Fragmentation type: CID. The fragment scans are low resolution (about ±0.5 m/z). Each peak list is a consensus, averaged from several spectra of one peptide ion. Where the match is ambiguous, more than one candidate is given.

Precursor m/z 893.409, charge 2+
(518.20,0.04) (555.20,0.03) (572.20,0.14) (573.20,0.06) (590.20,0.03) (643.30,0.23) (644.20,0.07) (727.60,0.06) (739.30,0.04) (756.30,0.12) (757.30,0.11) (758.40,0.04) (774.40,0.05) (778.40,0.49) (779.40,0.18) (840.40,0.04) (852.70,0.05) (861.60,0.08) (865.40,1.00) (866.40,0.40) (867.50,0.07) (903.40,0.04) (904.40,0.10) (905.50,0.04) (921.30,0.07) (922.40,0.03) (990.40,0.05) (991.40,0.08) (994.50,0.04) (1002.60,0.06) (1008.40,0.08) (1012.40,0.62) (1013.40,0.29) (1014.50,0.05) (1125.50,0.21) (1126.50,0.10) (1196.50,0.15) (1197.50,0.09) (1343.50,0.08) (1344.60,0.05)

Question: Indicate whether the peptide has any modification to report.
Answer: Yes. The peptide carries the following: oxidation on M5.

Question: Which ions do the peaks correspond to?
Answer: 518.20 = y4; 778.40 = y6 +PY; 865.40 = y7 +S; 1012.40 = y8 +F; 1125.50 = y9 +L; 1196.50 = y10 +A; 1343.50 = y11 +M[Oxidation]; 590.20 = b5; 774.40 = b7 +AL; 921.30 = b8 +F; 1008.40 = b9 +S; 994.50 = y8-H2O; 572.20 = b5-H2O; 643.30 = b6-H2O; 756.30 = b7-H2O; 903.40 = b8-H2O; 904.40 = b8-NH3; 990.40 = b9-H2O; 991.40 = b9-NH3; 779.40 = y6 M+1; 866.40 = y7 M+1; 905.50 = b8-NH3 M+1; 922.40 = b8 M+1; 1013.40 = y8 M+1; 1126.50 = y9 M+1; 1197.50 = y10 M+1; 1344.60 = y11 M+1

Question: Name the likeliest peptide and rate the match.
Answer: ENAQM[Oxidation]ALFSPYDVER [0.99]